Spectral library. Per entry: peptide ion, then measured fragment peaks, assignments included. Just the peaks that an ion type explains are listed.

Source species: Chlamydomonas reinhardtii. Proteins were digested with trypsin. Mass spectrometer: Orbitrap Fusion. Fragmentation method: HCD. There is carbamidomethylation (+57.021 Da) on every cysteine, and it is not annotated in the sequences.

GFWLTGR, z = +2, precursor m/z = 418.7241
- 120.081=40.6 = Imm-F
- 158.092=5.3 = y(1)-NH3
- 159.092=95.6 = Imm-W
- 175.119=20.9 = y(1)
- 177.102=72.4 = a(2)
- 187.086=6.0 = b(2)-H2O
- 205.097=6.1 = b(2)
- 215.114=8.0 = y(2)-NH3
- 232.140=9.0 = y(2)
- 308.166=35.7 = y(5)-NH3++
- 316.162=9.8 = y(3)-NH3
- 316.679=8.8 = y(5)++
- 333.188=58.3 = y(3)
- 391.175=6.2 = b(3)
- 428.261=6.4 = y(4)-H2O
- 446.272=100.0 = y(4)
- 615.325=7.6 = y(5)-NH3
- 632.351=85.9 = y(5)
Probability: 99%